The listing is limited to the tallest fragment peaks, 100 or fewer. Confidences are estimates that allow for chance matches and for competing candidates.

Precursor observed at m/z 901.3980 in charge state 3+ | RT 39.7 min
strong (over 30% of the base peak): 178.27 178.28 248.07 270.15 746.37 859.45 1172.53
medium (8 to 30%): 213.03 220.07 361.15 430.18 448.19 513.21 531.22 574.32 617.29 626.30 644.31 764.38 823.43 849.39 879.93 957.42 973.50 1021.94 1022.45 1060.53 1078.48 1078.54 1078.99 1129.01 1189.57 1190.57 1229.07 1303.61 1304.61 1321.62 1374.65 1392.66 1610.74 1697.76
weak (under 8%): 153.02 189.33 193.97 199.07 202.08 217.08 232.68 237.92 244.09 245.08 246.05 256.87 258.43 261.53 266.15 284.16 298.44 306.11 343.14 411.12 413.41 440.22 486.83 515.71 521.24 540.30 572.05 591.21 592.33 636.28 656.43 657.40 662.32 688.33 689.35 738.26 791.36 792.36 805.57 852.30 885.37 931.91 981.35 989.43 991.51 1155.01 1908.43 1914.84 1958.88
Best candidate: not identified
Neutral mass: 2701.172 Da

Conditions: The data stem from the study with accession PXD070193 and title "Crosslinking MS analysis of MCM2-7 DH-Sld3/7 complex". The biological source of the sample is Saccharomyces cerevisiae. Sample details: run type: fraction series; material: purified MCM2-7 double hexamer-Sld3/Sld7 protein complex; treatment: BS3 crosslinking; dose: 5 mM BS3; extract: tryptic peptides, size exclusion enriched crosslinked peptides; fraction: SEC fraction 8. The proteins had been digested by trypsin. Run on Orbitrap Fusion Lumos.